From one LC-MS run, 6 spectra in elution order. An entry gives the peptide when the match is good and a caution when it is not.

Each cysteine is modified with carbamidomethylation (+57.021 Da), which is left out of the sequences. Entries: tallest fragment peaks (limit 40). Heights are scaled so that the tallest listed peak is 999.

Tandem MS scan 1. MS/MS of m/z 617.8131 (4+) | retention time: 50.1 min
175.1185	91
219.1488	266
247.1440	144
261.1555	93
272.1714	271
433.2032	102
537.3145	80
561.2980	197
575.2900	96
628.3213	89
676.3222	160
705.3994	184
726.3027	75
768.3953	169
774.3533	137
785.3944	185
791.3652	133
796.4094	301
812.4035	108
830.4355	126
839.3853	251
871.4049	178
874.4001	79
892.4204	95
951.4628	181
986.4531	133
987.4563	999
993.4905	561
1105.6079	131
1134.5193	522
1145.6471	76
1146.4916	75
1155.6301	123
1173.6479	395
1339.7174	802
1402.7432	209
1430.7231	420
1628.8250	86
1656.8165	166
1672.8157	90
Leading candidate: RPSPVQARPPSPCP[+15.9949]EPAPVCPR, 15%; RPSPVQARPPSP[+15.9949]CPEPAPVCPR, 15%
These differ only in where the modification sits.
Fragment assignments (top candidate):
y1: 175.12
y2: 272.17
y5: 628.32
y7: 796.41
b5: 537.31
b11: 1173.65
b13: 1430.72
b15: 1672.82
b11-H2O: 1155.63
a11: 1145.65

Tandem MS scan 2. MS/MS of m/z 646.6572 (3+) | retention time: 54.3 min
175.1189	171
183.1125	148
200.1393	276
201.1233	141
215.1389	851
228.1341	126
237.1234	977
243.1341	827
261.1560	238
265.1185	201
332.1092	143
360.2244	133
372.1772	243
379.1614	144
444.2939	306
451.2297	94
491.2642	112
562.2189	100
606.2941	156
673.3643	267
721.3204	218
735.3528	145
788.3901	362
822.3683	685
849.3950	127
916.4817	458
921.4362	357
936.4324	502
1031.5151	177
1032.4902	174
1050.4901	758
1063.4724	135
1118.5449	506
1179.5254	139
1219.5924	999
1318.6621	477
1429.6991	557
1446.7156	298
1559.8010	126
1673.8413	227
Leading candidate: TYNIQLNSDKDSDAVVR, 85%
Elemental formula: C81H132N24O31 | Calculated monoisotopic mass: 1936.9490 Da | Intensity explained: 27% | Stretches of unproven order: T1-Y2, L6-D13, A14-V16
Fragment assignments:
y1: 175.12
y4: 444.29
y12: 1318.66
y13: 1446.72
y14: 1559.80
y15: 1673.84
b2: 265.12
b3: 379.16
y13-NH3: 1429.70
a2: 237.12

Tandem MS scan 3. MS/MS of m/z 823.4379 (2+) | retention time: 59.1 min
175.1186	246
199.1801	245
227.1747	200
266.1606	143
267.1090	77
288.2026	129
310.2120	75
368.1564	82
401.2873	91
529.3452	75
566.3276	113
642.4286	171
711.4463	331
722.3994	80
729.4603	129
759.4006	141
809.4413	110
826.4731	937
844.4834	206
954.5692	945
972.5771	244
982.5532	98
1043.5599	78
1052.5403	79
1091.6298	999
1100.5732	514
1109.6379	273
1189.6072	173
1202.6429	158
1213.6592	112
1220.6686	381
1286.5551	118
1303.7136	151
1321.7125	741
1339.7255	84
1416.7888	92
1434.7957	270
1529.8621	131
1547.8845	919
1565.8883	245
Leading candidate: unknown

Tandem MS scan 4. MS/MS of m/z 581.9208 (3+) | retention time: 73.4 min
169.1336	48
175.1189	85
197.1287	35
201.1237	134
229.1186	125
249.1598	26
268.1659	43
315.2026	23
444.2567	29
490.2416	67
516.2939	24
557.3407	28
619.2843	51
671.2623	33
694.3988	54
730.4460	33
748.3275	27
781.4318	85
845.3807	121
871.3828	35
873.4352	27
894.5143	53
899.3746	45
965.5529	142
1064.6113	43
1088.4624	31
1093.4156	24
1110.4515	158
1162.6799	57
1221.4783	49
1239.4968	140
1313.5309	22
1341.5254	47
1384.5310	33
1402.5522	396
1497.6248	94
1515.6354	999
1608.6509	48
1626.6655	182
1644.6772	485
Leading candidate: VELYEGGEPEEWER, carrying a sodium ion in place of a proton (+21.982 Da) at an undetermined site, 90%
Fragment assignments:
y1: 175.12
y3: 490.24
y4: 619.28
y5: 748.33
y6: 845.38
y9: 1088.46
y10: 1239.50
y11: 1402.55
y12: 1515.64
y13: 1644.68
b2: 229.12
b8: 899.37
y10-H2O: 1221.48
y11-H2O: 1384.53
y12-H2O: 1497.62
y13-H2O: 1626.67
a2: 201.12
a8: 871.38

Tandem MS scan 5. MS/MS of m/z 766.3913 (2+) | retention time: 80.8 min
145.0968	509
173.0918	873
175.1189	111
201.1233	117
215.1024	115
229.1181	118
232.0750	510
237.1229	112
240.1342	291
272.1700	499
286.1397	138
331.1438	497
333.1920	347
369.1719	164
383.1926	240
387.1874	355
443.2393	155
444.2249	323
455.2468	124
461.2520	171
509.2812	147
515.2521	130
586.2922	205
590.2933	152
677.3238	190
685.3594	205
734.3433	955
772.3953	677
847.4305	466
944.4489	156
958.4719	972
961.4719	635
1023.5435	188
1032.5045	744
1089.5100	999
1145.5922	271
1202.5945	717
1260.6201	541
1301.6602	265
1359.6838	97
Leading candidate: unassigned

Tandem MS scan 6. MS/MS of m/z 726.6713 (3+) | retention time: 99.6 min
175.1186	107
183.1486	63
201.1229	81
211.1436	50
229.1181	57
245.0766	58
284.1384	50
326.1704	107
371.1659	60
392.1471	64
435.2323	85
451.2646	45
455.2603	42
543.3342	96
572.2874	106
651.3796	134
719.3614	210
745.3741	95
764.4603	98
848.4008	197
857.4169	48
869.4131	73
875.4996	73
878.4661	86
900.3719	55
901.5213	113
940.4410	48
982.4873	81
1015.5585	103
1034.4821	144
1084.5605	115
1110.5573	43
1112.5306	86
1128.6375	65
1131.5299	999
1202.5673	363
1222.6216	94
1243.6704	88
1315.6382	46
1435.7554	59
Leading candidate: IN[+0.9840]NEFDEIAPWEFHYPR, 90%
Elemental formula: C102H136N24O30 | Calculated monoisotopic mass: 2176.9854 Da | Intensity explained: 55% | Stretches of unproven order: I1-N2, N3-E7, Y15-P16
Fragment assignments:
y1: 175.12
y3: 435.23
y4: 572.29
y5: 719.36
y6: 848.40
y7: 1034.48
y8: 1131.53
y9: 1202.57
y10: 1315.64
b2: 229.12
a2: 201.12
int DE: 245.08
int PW: 284.14

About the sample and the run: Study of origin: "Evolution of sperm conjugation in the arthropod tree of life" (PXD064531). Conditions of this sample: organism: Cuerna striata; material: spermatostyles (pooled from several males); extract: SDS-PAGE gel slice, in-gel tryptic digest; fraction: gel slice 2. Digestion protease: trypsin. The measurements were made on Orbitrap Fusion Lumos.